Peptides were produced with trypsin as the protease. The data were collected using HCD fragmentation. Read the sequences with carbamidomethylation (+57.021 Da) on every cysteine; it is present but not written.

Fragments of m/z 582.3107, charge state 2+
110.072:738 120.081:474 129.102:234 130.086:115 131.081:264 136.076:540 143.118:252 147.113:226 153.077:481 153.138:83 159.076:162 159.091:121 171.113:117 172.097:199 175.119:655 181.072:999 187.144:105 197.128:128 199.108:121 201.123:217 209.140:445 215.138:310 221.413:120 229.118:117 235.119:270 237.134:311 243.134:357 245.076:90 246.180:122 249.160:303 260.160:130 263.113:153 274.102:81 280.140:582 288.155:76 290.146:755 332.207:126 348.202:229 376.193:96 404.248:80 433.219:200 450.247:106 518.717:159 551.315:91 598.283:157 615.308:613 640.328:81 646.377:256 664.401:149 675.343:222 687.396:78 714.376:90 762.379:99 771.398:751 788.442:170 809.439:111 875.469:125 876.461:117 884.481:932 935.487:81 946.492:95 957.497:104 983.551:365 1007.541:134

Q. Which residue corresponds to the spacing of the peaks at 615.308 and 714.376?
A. Gap: 99.068 | Match: valine (V) | Residue mass: 99.068

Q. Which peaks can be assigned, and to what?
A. 175.119 [y1+]; 290.146 [y2+]; 615.308 [y5+]; 714.376 [y6+]; 771.398 [y7+]; 884.481 [y8+]; 983.551 [y9+]; 181.072 [b1+]; 280.140 [b2+]; 450.247 [b4+]; 598.283 [y5-NH3+]; 153.077 [a1+]; 143.118 [internal LG-CO]; 171.113 [internal LG]; 197.128 [internal VP]; 201.123 [internal LD-CO]; 229.118 [internal LD]; 110.072 [immonium H]

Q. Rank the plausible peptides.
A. (+43.01)-HVLGVPLDDR (0.99)

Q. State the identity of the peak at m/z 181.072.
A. The peak at m/z 181.072 belongs to b1+, i.e. the first residue (H), charge 1+.